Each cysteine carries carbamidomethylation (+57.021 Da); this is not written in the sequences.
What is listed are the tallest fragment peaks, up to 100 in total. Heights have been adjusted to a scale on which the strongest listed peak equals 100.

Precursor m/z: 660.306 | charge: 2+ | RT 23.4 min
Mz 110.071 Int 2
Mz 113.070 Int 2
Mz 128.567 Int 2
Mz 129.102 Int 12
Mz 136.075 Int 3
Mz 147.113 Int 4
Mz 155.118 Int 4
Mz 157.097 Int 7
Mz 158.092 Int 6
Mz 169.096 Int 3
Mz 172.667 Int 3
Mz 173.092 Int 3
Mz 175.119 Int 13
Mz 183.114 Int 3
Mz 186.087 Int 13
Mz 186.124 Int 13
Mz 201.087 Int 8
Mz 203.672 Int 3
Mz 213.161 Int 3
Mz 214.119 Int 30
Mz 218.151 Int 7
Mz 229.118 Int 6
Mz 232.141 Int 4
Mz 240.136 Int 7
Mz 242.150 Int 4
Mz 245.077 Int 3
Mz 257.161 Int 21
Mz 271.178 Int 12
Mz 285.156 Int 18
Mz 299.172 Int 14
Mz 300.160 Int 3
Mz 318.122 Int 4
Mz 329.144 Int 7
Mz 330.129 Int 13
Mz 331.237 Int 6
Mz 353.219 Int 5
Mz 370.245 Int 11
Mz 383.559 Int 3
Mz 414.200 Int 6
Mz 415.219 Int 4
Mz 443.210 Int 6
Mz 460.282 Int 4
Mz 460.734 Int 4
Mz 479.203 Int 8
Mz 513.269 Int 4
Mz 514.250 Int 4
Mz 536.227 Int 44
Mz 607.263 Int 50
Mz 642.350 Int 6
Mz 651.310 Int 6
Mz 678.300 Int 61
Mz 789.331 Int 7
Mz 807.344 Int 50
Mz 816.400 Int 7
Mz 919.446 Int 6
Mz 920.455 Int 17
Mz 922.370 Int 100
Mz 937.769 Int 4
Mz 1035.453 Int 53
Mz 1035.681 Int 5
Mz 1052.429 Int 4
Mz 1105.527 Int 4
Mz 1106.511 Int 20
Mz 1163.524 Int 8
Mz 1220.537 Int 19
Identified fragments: 175.12: y1; 479.20: y4; 536.23: y5; 607.26: y6; 678.30: y7; 807.34: y8; 922.37: y9; 1035.45: y10; 1163.52: y12; 1220.54: y13; 157.10: b2; 214.12: b3; 285.16: b4; 513.27: b6; 158.09: y1-NH3; 318.12: y2-NH3; 789.33: y8-H2O; 129.10: a2; 186.12: a3; 257.16: a4; 173.09: EA-CO internal; 186.09: GGA internal; 201.09: EA internal; 229.12: LD internal; 242.15: GAL internal; 245.08: DE internal; 299.17: GGAL internal; 329.14: EAAG internal
Plausible peptides: {"VGGALDEAAGGSCR": "99%"}
Modifications: only the fixed ones | Elemental formula: C51H86N18O21S | Cleavages seen: 11 of 13

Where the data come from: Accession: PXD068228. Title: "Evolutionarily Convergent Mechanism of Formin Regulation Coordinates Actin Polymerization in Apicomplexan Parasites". Taxon: Toxoplasma gondii ME49. Sample conditions: strain: ME49; extract: in-gel tryptic digest. The proteins had been digested by trypsin. For these measurements the instrument was Orbitrap Eclipse.